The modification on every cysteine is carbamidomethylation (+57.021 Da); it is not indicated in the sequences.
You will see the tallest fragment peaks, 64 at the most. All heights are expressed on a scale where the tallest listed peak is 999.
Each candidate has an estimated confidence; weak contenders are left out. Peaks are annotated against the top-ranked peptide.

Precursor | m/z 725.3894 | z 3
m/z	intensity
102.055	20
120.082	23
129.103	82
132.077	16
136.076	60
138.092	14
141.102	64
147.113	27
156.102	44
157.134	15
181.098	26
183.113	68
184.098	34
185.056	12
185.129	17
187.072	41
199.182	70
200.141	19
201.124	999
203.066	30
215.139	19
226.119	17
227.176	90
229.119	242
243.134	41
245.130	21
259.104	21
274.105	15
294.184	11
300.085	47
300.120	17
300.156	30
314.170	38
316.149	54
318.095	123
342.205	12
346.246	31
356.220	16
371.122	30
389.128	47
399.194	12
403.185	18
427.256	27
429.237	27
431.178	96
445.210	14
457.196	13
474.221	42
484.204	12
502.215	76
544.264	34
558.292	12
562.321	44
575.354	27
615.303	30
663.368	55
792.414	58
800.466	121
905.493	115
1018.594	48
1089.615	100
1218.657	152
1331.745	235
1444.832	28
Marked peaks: 147.113: y1, 346.246: y3, 562.321: y5, 663.368: y6, 792.414: y7, 905.493: y8, 1089.615: y10, 1218.657: y11, 1331.745: y12, 1444.832: y13, 229.119: b2, 300.156: b3, 502.215: b5, 129.103: y1-H2O, 484.204: b5-H2O, 201.124: a2, 474.221: a5, 157.134: LA-CO internal, 185.056: DS-H2O internal, 185.129: LA internal, 187.072: AD internal, 199.182: LI-CO internal, 200.141: AK internal, 203.066: DS internal, 215.139: IE-CO internal, 227.176: LI internal, 243.134: IE internal, 274.105: ADS internal, 300.085: DSD-H2O internal, 314.170: IEA internal, 316.149: SDL internal, 318.095: DSD internal, 342.205: DLI internal, 356.220: IIE internal, 389.128: ADSD internal, 427.256: IIEA internal, 429.237: SDLI internal, 431.178: DSDL internal, 102.055: imm E
ID: DLADSDLIIEAILETSEAKK
Assignment confidence: almost certain
Alternatives: none found
Theoretical neutral mass: 2173.1366 Da | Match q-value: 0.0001 | From protein: 3-hydroxybutyryl-CoA dehydrogenase (HMPREF9195_00258, A0AA87TFI9) | Observed mass: 2173.146 Da | Order taken from the database: D1-L2, D4-S5, D6-L7, A11-I12, S16-E17, A18-K19

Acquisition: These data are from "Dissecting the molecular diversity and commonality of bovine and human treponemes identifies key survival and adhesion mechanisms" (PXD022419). The sample: organism: Treponema sp. T19; material: cell pellet. Peptides were produced with trypsin as the protease. Instrument used: Q Exactive.